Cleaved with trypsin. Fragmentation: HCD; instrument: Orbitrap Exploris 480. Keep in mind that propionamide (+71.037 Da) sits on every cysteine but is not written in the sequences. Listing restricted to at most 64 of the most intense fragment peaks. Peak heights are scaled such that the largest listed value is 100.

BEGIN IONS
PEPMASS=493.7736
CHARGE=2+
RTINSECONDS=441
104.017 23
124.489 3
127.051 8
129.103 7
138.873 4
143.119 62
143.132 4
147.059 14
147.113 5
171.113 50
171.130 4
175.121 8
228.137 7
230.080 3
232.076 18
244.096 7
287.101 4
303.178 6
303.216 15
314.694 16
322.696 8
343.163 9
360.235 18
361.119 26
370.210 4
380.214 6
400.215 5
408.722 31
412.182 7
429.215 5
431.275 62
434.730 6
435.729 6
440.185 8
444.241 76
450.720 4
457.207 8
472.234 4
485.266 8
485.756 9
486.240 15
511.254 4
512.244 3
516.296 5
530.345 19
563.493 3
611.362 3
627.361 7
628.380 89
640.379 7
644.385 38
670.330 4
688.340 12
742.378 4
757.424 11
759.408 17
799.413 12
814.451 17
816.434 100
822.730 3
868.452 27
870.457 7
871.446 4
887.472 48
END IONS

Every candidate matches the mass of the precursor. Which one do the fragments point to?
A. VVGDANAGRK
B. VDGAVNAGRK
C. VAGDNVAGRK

VAGDNVAGRK, labeled C.

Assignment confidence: very strong, 99%
Ions assigned: y1-H2O 129.103, a2 143.119, y1 147.113, b2 171.113, b3 228.137, internal DN 230.080, internal AGD 244.096, internal GDN 287.101, y2 303.216, y6++ 322.696, b4 343.163, y3 360.235, y7++ 380.214, y8-NH3++ 400.215, y8++ 408.722, a5 429.215, y4 431.275, y9-NH3++ 435.729, b5-NH3 440.185, y9++ 444.241, b5 457.207, parent-NH3++ 485.266, y5 530.345, y6-NH3 627.361, y6 644.385, y7-NH3 742.378, y7 759.408, y8-NH3 799.413, y8 816.434, y9-NH3 870.457, y9 887.472